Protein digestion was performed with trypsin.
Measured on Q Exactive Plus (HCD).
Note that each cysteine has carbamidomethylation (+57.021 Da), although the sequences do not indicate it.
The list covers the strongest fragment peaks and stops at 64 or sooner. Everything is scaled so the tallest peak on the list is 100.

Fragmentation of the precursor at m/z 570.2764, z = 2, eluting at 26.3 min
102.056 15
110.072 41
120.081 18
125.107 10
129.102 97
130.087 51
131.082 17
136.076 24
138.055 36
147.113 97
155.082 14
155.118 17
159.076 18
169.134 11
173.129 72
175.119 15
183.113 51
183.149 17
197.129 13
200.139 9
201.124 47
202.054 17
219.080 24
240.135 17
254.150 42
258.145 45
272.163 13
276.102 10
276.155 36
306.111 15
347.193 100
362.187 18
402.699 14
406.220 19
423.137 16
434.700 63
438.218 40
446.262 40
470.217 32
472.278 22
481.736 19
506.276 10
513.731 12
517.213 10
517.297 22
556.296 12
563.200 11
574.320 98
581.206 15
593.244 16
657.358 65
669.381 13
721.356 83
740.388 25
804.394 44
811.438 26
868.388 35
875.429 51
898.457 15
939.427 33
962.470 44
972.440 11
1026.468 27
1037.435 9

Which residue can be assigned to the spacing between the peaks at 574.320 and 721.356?
The spacing of 147.036 matches methionine (M) with oxidation, whose residue mass is 147.035.

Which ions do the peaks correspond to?
102.056 -> Imm-E, 129.102 -> y_1-H2O, 130.087 -> y_1-NH3, 131.082 -> internal-SA-CO, 147.113 -> y_1, 159.076 -> internal-SA, 173.129 -> a_2, 183.113 -> b_2-H2O, 201.124 -> b_2, 219.080 -> internal-AM[+15.9949], 254.150 -> b_3-H2O, 258.145 -> y_2-H2O, 272.163 -> b_3, 276.102 -> internal-M[+15.9949]GA, 276.155 -> y_2, 306.111 -> internal-SAM[+15.9949], 347.193 -> y_3, 402.699 -> y_8-CH4SO^2+, 423.137 -> internal-AM[+15.9949]M[+15.9949]G, 434.700 -> y_8^2+, 438.218 -> y_9-CH4SO^2+, 446.262 -> y_4, 470.217 -> y_9^2+, 481.736 -> y_10-CH4SO^2+, 513.731 -> y_10^2+, 517.297 -> y_5, 574.320 -> y_6, 657.358 -> y_7-CH4SO, 721.356 -> y_7, 804.394 -> y_8-CH4SO, 868.388 -> y_8, 875.429 -> y_9-CH4SO, 939.427 -> y_9, 1026.468 -> y_10

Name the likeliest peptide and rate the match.
LSAM[+15.9949]M[+15.9949]GAVAEK
Estimated probability: 0.99

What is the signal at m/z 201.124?
The peak at m/z 201.124 comes from b_2, that is, the first 2 residues (LS), charge 1+.